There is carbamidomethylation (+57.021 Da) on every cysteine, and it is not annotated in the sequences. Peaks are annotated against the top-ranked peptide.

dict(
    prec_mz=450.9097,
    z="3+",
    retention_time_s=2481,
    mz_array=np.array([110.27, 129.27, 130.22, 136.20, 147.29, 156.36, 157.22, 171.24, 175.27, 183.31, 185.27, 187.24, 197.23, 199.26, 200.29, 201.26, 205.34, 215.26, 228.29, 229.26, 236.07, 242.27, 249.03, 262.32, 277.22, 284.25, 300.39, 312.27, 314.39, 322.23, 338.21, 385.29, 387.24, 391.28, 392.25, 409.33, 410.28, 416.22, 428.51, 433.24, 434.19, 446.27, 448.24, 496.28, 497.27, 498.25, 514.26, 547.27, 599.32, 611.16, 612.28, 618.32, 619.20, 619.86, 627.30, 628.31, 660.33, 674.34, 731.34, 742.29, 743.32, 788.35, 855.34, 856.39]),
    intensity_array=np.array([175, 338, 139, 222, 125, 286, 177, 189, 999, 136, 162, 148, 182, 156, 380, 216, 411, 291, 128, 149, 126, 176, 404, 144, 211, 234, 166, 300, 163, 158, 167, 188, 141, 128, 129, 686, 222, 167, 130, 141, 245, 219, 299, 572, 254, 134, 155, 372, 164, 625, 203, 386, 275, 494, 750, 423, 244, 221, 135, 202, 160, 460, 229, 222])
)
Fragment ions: 175.27 = y1+ | 627.30 = b5+ | 409.33 = y3+ | 611.16 = y5+ | 496.28 = y4+ | 205.34 = y3++ | 312.27 = y2+ | 497.27 = y4+ isotope | 855.34 = b7+ | 410.28 = y3+ isotope | 612.28 = y5+ isotope | 385.29 = b3+ | 110.27 = Imm-H | 314.39 = b5++ | 229.26 = b2+ | 428.51 = b7++ | 392.25 = y3-NH3+ | 391.28 = y3-H2O+
Candidate: IDRIEIDSPHR (0.99)
Modified residues: none; Precursor mass error: +1.6 ppm; Bonds covered: 8 of 10; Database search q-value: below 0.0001; Measured neutral mass: 1349.707 Da; Stretches of unproven order: I1-D2, I4-E5

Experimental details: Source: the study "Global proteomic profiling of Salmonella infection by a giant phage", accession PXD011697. The sample analysed here came from Salmonella phage SPN3US. Conditions of this sample: material: cells; medium: M9CA medium with glucose. The peptides result from digestion with trypsin. Analysis was carried out on Orbitrap Fusion Lumos. Expect fragment mass errors of up to 0.5 m/z.